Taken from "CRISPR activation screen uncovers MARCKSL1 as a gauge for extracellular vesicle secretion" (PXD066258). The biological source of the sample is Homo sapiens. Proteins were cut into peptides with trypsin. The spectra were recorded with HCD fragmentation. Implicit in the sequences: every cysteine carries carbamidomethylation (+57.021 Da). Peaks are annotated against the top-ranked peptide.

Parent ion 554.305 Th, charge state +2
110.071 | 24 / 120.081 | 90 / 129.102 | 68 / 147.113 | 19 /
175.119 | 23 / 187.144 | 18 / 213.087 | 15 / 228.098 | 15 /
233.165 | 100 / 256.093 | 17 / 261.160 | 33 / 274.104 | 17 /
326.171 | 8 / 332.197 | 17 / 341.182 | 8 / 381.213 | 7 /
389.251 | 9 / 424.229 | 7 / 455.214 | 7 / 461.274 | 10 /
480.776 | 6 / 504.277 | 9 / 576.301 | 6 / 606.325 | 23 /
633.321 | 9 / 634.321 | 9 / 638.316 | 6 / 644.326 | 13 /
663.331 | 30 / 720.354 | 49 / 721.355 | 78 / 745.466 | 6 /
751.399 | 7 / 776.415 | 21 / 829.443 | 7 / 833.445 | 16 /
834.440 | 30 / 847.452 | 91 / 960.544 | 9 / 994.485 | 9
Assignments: {"y1 +K": 147.113, "y4 +KEG": 461.274, "y5 +D": 576.301, "y6 +S": 663.331, "y7 +L": 776.415, "y8 +A": 847.452, "y8++": 424.229, "y9 +I": 960.544, "y9++": 480.776, "b2 +FI": 261.160, "b3 +A": 332.197, "y1-H2O": 129.102, "y8-H2O": 829.443, "a2": 233.165, "immonium F": 120.081}
Possible sequences:
1. FIALSDKEGK (very high)
Modified residues: none; Elemental formula: C50H82N12O16; Monoisotopic mass: 1106.5972 Da; Organism: Homo sapiens; Precursor neutral mass: 1106.595 Da; Order not shown by the fragments: K7-G9